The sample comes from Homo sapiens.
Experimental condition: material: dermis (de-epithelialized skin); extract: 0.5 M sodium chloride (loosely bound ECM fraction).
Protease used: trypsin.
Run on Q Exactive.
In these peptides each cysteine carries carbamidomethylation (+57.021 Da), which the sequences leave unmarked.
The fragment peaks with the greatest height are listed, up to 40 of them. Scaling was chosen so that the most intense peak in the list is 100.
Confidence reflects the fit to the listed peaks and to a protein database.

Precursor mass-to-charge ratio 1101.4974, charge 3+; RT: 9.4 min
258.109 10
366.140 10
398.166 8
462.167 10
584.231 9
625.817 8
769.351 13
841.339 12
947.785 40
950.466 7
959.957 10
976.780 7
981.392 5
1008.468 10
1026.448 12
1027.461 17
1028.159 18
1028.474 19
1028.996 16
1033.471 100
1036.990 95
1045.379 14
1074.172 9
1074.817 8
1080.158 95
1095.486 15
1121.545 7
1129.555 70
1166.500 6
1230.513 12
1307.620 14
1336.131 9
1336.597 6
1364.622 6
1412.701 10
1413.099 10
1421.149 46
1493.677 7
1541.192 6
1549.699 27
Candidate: GM(+15.99)P(+15.99)GSP(+15.99)GGPGSDGKPGPP(+15.99)GSQGESGRP(+15.99)GPP(+15.99)GPSGPR
Estimated confidence: very weak
Neutral mass: 3301.470 Da
Identified fragments: y22++ 1036.990 | y24++ 1129.555 | y31++ 1421.149 | y34++ 1549.699 | y22-NH3++ 1028.474 | precursor-H2O+++ 1095.486 | y28++ 1307.620 | b12 1045.379 | b14 1230.513 | y20++ 959.957 | b5 462.167 | internal P(+15.99)GS 258.109 | y29++ 1336.131 | y13++ 625.817 | b5-CH4SO 398.166 | y10 950.466 | y30++ 1364.622 | y34-NH3++ 1541.192 | b12-CH4SO 981.392